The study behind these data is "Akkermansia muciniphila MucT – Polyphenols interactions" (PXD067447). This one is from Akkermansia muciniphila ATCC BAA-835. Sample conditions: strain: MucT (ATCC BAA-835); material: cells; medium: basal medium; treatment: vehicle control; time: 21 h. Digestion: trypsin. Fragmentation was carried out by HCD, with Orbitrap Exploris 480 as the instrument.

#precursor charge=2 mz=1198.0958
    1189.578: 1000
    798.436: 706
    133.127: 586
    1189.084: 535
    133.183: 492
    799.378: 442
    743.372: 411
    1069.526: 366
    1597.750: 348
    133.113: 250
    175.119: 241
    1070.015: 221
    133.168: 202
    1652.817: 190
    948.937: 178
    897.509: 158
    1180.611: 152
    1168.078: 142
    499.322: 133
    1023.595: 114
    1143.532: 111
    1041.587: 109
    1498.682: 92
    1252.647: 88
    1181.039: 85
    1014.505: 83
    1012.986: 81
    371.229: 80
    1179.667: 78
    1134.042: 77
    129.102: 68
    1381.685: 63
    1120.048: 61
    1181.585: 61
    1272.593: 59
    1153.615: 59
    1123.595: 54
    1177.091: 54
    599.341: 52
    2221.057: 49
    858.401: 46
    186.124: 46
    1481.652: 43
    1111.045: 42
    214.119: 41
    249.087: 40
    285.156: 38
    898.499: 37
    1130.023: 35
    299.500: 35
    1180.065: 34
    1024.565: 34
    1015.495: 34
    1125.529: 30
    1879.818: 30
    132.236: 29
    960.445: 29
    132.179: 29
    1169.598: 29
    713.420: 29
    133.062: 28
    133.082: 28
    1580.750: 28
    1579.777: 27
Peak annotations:
y1 175.119
y5 743.372
y6 858.401
y7 1014.505
y8 1143.532
y9 1272.593
y11 1498.682
y12 1597.750
y12²⁺ 799.378
y15²⁺ 948.937
y16²⁺ 1012.986
y17²⁺ 1069.526
y18²⁺ 1134.042
b3 371.229
b4 499.322
b7 798.436
b8 897.509
b10 1123.595
b11 1252.647
b12 1381.685
b14 1652.817
b18 2221.057
b18²⁺ 1111.045
y8-H2O 1125.529
y11-NH3 1481.652
y15-NH3 1879.818
precursor-H2O²⁺ 1189.084
precursor-NH3²⁺ 1189.578
Rank 1: KEIKPSDVPEEERDYYLER
Est. probability: 99%
Modified residues: none
Theoretical neutral mass: 2394.1703 Da
Backbone bonds with an ion: 12 of 18
From protein: succinate dehydrogenase (Amuc_0985, B2UQS9)
Position in protein: 316-334
Taxon: Akkermansia muciniphila
Observed mass: 2394.177 Da